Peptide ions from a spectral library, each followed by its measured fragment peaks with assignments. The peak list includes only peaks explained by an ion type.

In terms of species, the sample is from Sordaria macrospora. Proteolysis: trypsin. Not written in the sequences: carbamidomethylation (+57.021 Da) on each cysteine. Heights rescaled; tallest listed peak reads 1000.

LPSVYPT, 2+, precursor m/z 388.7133
70.066/1000 = P immonium
72.081/28 = V immonium
86.097/498 = L/I immonium
102.055/50 = y1-H2O
120.066/25 = y1
136.076/114 = Y immonium
167.081/33 = int PS-H2O
183.149/54 = a2
185.092/61 = int PS
199.107/163 = y2-H2O
211.144/43 = b2
217.118/332 = y2
266.150/114 = int PSV-H2O
280.164/34 = b3-H2O
284.161/162 = int PSV
298.176/25 = b3
350.171/11 = int SVY
362.171/61 = y3-H2O
369.249/61 = a4
379.232/66 = b4-H2O
397.245/86 = b4
447.225/115 = int PSVY
532.314/97 = a5
542.297/21 = b5-H2O
548.271/11 = y5-H2O
560.309/34 = b5
Estimated confidence: confident, 98%

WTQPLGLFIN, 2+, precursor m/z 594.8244
84.045/52 = Q-NH3 immonium
86.097/990 = L/I immonium
87.056/120 = N immonium
101.071/154 = Q immonium
120.081/583 = F immonium
133.061/1000 = y1
159.092/151 = W immonium
183.149/48 = int PL-CO
211.144/57 = int PL
229.118/108 = y2-NH3
230.113/28 = int TQ
233.165/371 = int LF-CO
246.145/336 = y2
261.160/255 = int LF
268.165/110 = int PLG
270.123/42 = b2-H2O
288.134/51 = b2
318.181/225 = int GLF
339.202/27 = int QPL
381.249/188 = int PLGL
393.212/61 = y3
398.183/121 = b3-H2O
416.191/83 = b3
431.263/47 = int LGLF
528.319/189 = int PLGLF
626.329/26 = b5
641.400/29 = int PLGLFI
683.349/91 = b6
768.436/24 = a7
773.459/17 = y7
778.432/100 = b7-H2O
779.406/43 = b7-NH3
796.436/204 = b7
925.499/105 = b8-H2O
943.509/149 = b8
Estimated confidence: confident, 99%

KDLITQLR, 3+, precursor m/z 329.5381
74.061/576 = T immonium
84.045/222 = Q-NH3 immonium
84.081/539 = K-NH3 immonium
86.097/1000 = L/I immonium
101.072/124 = Q immonium
101.108/60 = a1
112.087/17 = R-NH3 immonium
158.092/138 = y1-NH3
175.119/380 = y1
201.124/85 = int DL-CO
226.119/114 = b2-H2O
227.102/72 = b2-NH3
229.120/28 = int DL
244.129/265 = b2
250.645/18 = y4-NH3 2+
271.177/89 = y2-NH3
288.203/525 = y2
339.202/199 = b3-H2O
340.187/115 = b3-NH3
357.213/655 = b3
398.249/42 = y3-H2O
399.235/372 = y3-NH3
416.260/502 = y3
442.302/91 = a4
452.281/29 = b4-H2O
470.297/218 = b4
499.298/93 = y4-H2O
500.285/49 = y4-NH3
517.309/540 = y4
612.386/31 = y5-H2O
Estimated confidence: confident, 99%

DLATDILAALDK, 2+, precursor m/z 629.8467
129.102/27 = y1-H2O
147.112/35 = y1
201.123/1000 = a2
229.118/581 = b2
262.140/68 = y2
300.153/164 = b3
330.165/33 = int TDI
375.225/60 = y3
401.205/53 = b4
446.260/134 = y4
517.298/160 = y5
743.463/143 = y7
858.487/207 = y8
959.548/334 = y9
1012.565/50 = y10-H2O
1030.579/259 = y10
Estimated confidence: confident, 99%

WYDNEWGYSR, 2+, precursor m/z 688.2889
136.075/94 = Y immonium
159.092/625 = W immonium
175.119/72 = y1
230.076/19 = int DN
244.092/15 = int NE
245.124/41 = y2-NH3
262.151/80 = y2
279.098/13 = int YD
322.154/442 = a2
350.149/42 = b2
359.120/45 = int DNE
425.211/68 = y3
465.179/22 = b3
482.235/458 = y4
562.191/39 = b4-NH3
651.286/42 = y5-NH3
668.313/506 = y5
691.238/44 = b5-NH3
708.263/16 = b5
779.343/44 = y6-H2O
797.357/139 = y6
911.398/421 = y7
1008.409/27 = y8-H2O
1009.408/116 = y8-NH3
1026.427/1000 = y8
1172.451/24 = y9-NH3
1189.485/480 = y9
Estimated confidence: confident, 99%

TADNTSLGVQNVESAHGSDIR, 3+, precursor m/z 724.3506
173.092/236 = b2
175.119/91 = y1
216.097/72 = int NT
230.077/69 = int DN
243.109/51 = int QN
258.145/44 = int SLG
288.120/142 = b3
288.202/1000 = y2
313.113/56 = int DNT-H2O
331.124/64 = int DNT
402.161/52 = b4
485.195/49 = b5-H2O
503.208/58 = b5
547.283/244 = y5
592.787/56 = y11 2+
647.812/66 = y12-H2O 2+
648.302/113 = y12-NH3 2+
656.813/103 = y12 2+
684.346/249 = y6
685.319/53 = b7-H2O
726.345/42 = y14-NH3 2+
734.860/297 = y14 2+
755.379/143 = y7
791.401/145 = y15 2+
834.919/121 = y16 2+
842.410/371 = y8
885.442/67 = y17 2+
953.447/63 = y9-H2O
971.454/657 = y9
1070.520/239 = y10
1167.527/40 = y11-NH3
1184.566/371 = y11
1294.607/121 = y12-H2O
1295.592/112 = y12-NH3
1312.629/249 = y12
1468.712/131 = y14
Estimated confidence: confident, 99%